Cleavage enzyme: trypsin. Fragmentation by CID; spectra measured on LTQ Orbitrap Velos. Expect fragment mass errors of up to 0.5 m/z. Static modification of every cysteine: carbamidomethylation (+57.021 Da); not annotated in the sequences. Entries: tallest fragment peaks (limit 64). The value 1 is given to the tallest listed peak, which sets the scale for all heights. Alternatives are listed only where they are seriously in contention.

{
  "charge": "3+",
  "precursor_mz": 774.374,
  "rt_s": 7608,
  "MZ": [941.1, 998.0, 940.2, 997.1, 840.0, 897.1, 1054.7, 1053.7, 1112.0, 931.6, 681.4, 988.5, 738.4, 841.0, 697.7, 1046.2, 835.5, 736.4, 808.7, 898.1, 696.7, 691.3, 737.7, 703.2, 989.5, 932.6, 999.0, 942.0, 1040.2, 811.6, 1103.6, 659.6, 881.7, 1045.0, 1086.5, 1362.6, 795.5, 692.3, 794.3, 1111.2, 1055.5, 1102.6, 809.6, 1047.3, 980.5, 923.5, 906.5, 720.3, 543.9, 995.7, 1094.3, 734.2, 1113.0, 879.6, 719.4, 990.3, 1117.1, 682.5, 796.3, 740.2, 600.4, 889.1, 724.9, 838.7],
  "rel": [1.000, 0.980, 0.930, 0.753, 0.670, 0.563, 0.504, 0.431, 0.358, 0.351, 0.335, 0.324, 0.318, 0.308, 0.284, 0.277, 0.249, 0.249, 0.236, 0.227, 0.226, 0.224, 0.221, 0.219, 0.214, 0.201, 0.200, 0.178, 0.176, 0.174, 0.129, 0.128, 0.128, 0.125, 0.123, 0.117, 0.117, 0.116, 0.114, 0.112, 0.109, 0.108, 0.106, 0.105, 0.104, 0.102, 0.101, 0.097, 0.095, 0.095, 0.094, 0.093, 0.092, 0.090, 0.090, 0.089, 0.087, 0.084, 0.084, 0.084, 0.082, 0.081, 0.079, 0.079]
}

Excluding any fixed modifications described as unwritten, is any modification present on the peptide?
Yes, modified as follows: a heavy SILAC label on K19.

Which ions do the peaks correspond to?
681.4 -> y5; 794.3 -> y6; 923.5 -> y7; 1086.5 -> y8; 811.6 -> y12²⁺; 840.0 -> y13²⁺; 897.1 -> y14²⁺; 940.2 -> y15²⁺; 1053.7 -> y17²⁺; 703.2 -> y17³⁺; 1112.0 -> y18²⁺; 906.5 -> y7-NH3; 682.5 -> y5 isotope

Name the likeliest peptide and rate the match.
#1 VDLNSNGFICDYELHELFK(+8.01) 0.99